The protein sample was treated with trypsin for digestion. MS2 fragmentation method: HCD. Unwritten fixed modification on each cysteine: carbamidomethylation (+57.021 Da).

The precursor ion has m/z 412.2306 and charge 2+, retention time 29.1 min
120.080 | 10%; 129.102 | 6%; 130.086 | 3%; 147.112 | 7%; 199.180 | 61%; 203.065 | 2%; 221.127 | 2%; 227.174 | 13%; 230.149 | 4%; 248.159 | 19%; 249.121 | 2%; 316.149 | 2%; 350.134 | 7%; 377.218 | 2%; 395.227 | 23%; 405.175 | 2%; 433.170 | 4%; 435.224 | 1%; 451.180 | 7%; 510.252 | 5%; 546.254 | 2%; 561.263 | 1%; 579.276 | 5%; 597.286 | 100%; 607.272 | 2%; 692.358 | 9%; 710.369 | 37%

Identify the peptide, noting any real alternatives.
LLSDFTK
Certainty: very strong
Close rivals: none in contention

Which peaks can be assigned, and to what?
{"597.286": "y5", "199.180": "a2", "710.369": "y6", "395.227": "y3", "248.159": "y2", "227.174": "b2", "120.080": "Imm-F", "692.358": "y6-H2O", "451.180": "SDFT internal", "350.134": "SDF internal", "147.112": "y1", "129.102": "y1-H2O", "579.276": "y5-H2O", "510.252": "y4", "230.149": "y2-H2O", "130.086": "y1-NH3", "377.218": "y3-H2O", "203.065": "SD internal", "316.149": "LSD internal", "249.121": "FT internal", "221.127": "FT-CO internal"}

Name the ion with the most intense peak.
The annotation at m/z 597.286 is y5, which stands for the last 5 residues (SDFTK), charge 1+.